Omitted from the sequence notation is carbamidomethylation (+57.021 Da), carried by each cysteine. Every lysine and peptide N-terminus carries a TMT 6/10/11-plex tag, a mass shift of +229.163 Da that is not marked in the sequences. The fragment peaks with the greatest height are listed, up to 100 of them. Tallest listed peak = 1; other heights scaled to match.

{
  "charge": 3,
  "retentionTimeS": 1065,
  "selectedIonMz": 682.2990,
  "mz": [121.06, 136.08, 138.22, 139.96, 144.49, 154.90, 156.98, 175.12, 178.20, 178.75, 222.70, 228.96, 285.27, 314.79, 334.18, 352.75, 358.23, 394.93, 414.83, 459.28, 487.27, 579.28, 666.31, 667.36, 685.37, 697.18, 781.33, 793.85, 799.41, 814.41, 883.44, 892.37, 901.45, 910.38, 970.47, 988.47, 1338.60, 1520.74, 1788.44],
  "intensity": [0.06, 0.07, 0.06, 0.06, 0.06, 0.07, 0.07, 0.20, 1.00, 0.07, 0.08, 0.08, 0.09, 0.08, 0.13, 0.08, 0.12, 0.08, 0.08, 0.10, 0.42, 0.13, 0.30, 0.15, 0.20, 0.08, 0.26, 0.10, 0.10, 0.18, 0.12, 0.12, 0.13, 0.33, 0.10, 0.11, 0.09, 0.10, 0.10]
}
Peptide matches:
1. QEPTESSM(ox)EDSSTTDR (99%)
Modified residues: oxidation on M8
Chemical formula: C76[13C]4H130N21[15N]O38S
Monoisotopic mass: 2043.8742 Da
Mass error: +0.5 ppm
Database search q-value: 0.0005
Organism: Mus musculus
Precursor neutral mass: 2043.875 Da
Peak annotations:
175.12 y1
358.23 b1
459.28 a2
487.27 b2
579.28 y5
666.31 y6
667.36 b4-H2O
685.37 b4
781.33 y7
814.41 b5
883.44 b6-H2O
892.37 y8-H2O
901.45 b6
910.38 y8
970.47 b7-H2O
988.47 b7

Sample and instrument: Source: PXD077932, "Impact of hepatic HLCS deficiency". The sample comes from Mus musculus. Recorded for this sample: run type: fraction series; material: liver; genotype: Hlcs floxed; time: 24 h fasted; tmt mix: eGFP-injected control and iCre-injected Hlcs liver knockout; fraction: 6. The sample was digested using trypsin. The mass spectrometer used was Orbitrap Fusion Lumos, with HCD as the fragmentation method.